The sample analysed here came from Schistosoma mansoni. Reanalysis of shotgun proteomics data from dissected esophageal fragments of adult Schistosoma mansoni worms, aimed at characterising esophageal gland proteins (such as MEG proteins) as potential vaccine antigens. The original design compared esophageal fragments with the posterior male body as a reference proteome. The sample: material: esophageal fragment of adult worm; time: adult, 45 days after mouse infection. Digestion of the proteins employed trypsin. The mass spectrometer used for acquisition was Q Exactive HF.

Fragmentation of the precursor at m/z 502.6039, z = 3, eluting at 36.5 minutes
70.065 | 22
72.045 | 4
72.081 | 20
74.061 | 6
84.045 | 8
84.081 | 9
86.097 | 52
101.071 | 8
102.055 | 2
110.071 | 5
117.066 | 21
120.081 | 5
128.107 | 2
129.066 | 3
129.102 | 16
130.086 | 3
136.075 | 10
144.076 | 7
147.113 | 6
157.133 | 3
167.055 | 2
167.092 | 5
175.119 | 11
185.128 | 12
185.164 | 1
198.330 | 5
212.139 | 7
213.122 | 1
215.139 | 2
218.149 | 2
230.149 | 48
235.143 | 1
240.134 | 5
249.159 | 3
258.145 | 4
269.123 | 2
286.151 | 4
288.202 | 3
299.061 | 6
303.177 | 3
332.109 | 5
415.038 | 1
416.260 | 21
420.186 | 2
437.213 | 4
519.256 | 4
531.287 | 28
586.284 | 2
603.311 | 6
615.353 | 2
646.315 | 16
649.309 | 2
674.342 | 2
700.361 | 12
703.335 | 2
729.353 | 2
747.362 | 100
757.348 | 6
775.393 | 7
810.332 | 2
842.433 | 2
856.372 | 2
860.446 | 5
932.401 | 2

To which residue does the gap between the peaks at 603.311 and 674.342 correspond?
For a gap of 71.031, the match is alanine (A), with residue mass 71.037.

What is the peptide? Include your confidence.
- VYQQLVTAQEQAK - very high, 99%

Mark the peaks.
[(72.08, "imm V"), (74.06, "y1^2"), (84.05, "imm E-H2O"), (84.08, "imm K-NH3"), (86.10, "imm L/I"), (101.07, "imm Q"), (102.06, "imm E"), (129.10, "y1-H2O"), (130.09, "y1-NH3"), (136.08, "imm Y"), (147.11, "y1"), (218.15, "y2"), (235.14, "a2"), (420.19, "internal YQQ"), (519.26, "b4"), (586.28, "y5-NH3"), (603.31, "y5"), (674.34, "y6"), (775.39, "y7")]